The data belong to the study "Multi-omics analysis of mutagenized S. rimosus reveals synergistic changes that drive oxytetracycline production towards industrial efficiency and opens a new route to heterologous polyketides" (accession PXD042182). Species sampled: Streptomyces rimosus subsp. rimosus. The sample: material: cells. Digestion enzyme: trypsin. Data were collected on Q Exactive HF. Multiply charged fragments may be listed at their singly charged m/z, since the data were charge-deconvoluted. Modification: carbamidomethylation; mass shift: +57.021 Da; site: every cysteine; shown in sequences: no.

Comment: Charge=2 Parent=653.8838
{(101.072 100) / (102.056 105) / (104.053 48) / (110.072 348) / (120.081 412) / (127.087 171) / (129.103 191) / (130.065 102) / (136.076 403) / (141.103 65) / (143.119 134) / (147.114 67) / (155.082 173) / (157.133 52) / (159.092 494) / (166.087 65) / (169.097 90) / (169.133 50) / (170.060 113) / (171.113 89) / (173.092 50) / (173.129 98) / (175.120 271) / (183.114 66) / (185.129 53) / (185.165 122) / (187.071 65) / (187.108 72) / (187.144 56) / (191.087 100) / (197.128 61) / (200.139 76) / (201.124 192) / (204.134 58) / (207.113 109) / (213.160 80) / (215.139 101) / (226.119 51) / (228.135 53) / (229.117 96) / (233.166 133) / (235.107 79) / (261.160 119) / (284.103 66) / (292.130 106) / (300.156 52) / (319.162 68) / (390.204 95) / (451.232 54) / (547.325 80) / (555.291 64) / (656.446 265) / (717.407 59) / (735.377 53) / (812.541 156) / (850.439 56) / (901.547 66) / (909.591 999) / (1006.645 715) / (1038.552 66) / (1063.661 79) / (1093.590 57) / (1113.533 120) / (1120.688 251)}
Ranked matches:
1. WGGPPGVGLLVVR: very strong, 99%
Modifications: none
Chemical formula: C62H99N17O14
Calculated monoisotopic mass: 1305.7557 Da
Mass error: -2.1 ppm
Share of listed intensity explained: 36%
Bond coverage: 7 of 12
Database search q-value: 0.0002
Observed mass: 1305.753 Da
Order not shown by the fragments: G6-V7, G8-V12
Fragment ions: 909.59 is y9 | 1006.65 is y10 | 159.09 is imm W | 175.12 is y1 | 656.45 is y6 | 1120.69 is y12 | 812.54 is y8 | 1063.66 is y11